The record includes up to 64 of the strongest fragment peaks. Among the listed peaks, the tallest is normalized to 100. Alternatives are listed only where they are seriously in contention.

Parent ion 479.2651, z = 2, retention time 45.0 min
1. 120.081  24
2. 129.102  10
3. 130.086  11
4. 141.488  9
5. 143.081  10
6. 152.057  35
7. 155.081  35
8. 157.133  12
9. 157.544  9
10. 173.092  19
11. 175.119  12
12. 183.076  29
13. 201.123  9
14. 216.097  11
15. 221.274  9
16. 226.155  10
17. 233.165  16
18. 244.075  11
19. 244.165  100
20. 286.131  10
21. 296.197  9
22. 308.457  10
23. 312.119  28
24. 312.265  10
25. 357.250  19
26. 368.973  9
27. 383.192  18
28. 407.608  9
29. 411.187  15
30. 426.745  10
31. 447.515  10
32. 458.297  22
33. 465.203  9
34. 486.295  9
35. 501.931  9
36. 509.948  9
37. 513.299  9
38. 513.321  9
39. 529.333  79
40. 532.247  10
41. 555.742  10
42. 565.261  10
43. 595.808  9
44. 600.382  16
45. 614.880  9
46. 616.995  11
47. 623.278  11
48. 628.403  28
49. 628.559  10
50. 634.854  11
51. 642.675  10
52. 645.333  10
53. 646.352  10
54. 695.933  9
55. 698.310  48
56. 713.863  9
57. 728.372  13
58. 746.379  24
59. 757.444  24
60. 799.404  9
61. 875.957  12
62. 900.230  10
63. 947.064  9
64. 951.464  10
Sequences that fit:
1. EAEVATLPK [firm]
Modifications: none
Molecular formula: C42H72N10O15
Precursor mass error: -2.3 ppm
Matched intensity: 38%
Backbone bonds with an ion: 6 of 8
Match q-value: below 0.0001
Species: Chlamydomonas reinhardtii
Matched peaks:
1. 120.081  24 (none)
2. 129.102  10 (y(1)-H2O)
3. 130.086  11 (y(1)-NH3)
4. 141.488  9 (none)
5. 143.081  10 (none)
6. 152.057  35 (none)
7. 155.081  35 (none)
8. 157.133  12 (none)
9. 157.544  9 (none)
10. 173.092  19 (a(2))
11. 175.119  12 (none)
12. 183.076  29 (b(2)-H2O)
13. 201.123  9 (none)
14. 216.097  11 (none)
15. 221.274  9 (none)
16. 226.155  10 (y(2)-H2O)
17. 233.165  16 (none)
18. 244.075  11 (none)
19. 244.165  100 (y(2))
20. 286.131  10 (none)
21. 296.197  9 (none)
22. 308.457  10 (none)
23. 312.119  28 (b(3)-H2O)
24. 312.265  10 (none)
25. 357.250  19 (y(3))
26. 368.973  9 (none)
27. 383.192  18 (none)
28. 407.608  9 (none)
29. 411.187  15 (b(4)-H2O)
30. 426.745  10 (none)
31. 447.515  10 (none)
32. 458.297  22 (y(4))
33. 465.203  9 (none)
34. 486.295  9 (none)
35. 501.931  9 (none)
36. 509.948  9 (none)
37. 513.299  9 (none)
38. 513.321  9 (none)
39. 529.333  79 (y(5))
40. 532.247  10 (none)
41. 555.742  10 (none)
42. 565.261  10 (none)
43. 595.808  9 (none)
44. 600.382  16 (none)
45. 614.880  9 (none)
46. 616.995  11 (none)
47. 623.278  11 (none)
48. 628.403  28 (y(6))
49. 628.559  10 (none)
50. 634.854  11 (none)
51. 642.675  10 (none)
52. 645.333  10 (none)
53. 646.352  10 (none)
54. 695.933  9 (none)
55. 698.310  48 (none)
56. 713.863  9 (none)
57. 728.372  13 (none)
58. 746.379  24 (none)
59. 757.444  24 (y(7))
60. 799.404  9 (none)
61. 875.957  12 (none)
62. 900.230  10 (none)
63. 947.064  9 (none)
64. 951.464  10 (none)

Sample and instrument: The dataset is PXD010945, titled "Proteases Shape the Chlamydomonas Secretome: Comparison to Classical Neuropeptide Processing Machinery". The sample under study is from Chlamydomonas reinhardtii. Sample details: material: soluble secretome of mating gametes; extract: SDS-PAGE gel slice, tryptic digest. Proteins were cut into peptides with trypsin. Source instrument: Orbitrap Fusion.